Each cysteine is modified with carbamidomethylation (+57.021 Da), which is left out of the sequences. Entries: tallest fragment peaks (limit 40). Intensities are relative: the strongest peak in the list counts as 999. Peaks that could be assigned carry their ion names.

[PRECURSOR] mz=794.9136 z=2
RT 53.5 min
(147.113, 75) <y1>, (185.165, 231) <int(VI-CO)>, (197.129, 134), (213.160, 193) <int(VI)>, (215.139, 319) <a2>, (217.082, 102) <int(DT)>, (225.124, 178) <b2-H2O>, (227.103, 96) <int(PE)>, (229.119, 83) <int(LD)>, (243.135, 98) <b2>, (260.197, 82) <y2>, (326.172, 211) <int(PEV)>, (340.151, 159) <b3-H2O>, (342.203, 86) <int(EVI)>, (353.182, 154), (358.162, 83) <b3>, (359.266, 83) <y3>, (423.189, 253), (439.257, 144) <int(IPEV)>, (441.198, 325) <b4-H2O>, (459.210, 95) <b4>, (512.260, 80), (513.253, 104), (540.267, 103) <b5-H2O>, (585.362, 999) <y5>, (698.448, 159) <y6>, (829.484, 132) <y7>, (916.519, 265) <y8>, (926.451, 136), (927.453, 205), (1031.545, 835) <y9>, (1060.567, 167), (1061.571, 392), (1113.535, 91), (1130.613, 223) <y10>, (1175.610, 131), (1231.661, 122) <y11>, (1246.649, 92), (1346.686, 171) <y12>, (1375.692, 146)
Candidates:
1. ELDTVDSMIPEVIK: very strong, 99%
Precursor mass error: +3.8 ppm
Share of listed intensity explained: 73%
Bonds covered: 11 of 13
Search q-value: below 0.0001
Species: Homo sapiens
Stretches of unproven order: E1-L2, P10-E11

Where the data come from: Organism(s): Homo sapiens. Sample conditions: strain: HEK-293T; material: cells; genotype: Flag-CDK4 overexpression; treatment: anti-Flag immunoprecipitation; time: 48 h after transfection; extract: Flag M2-agarose pull-down, SDS-PAGE. enzyme=trypsin. Peptides were fragmented with HCD and the spectra were recorded on Orbitrap Fusion Lumos.